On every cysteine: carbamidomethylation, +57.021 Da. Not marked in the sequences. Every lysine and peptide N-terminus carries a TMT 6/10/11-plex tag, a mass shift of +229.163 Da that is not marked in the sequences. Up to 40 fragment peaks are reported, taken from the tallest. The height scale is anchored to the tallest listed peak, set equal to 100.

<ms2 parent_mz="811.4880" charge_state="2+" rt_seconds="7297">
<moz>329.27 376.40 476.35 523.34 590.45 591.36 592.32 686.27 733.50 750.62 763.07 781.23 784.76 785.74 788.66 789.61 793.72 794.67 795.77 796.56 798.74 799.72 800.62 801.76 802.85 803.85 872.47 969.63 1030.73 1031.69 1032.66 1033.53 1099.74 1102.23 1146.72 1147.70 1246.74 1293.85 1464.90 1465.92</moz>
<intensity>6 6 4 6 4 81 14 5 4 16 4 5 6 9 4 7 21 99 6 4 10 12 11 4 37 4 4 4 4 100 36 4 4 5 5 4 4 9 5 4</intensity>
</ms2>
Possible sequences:
- VFDPALNLFK [0.99]
Molecular formula: C73[13C]8H126N14[15N]2O18
Calculated monoisotopic mass: 1620.9645 Da
Mass error: -1.9 ppm
Explained intensity: 59%
Cleavages seen: 6 of 9
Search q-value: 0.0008
Protein: Ubiquitin-protein ligase E3B (UBE3B, Q7Z3V4)
Species: Homo sapiens
Neutral mass: 1620.961 Da
Peak annotations: 329.27 = b1, 376.40 = y1, 476.35 = b2, 523.34 = y2, 591.36 = b3, 592.32 = b3+i, 733.50 = y4-17, 750.62 = y4, 802.85 = parent-18(2+), 872.47 = b6, 969.63 = b7-17, 1031.69 = y7, 1032.66 = y7+i, 1099.74 = b8, 1146.72 = y8, 1147.70 = y8+i, 1246.74 = b9, 1293.85 = y9

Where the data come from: Species sampled: Homo sapiens. Sample conditions: material: GFP-trap pulldown from cultured cells; treatment: GFP-trap pull-down; method: TMT 10plex, high-pH fractionated, SPS-MS3, Proteome Discoverer result file. Protein cleavage by trypsin. Which fragmentation method? CID. MS2 resolution: low (0.5 m/z tolerance).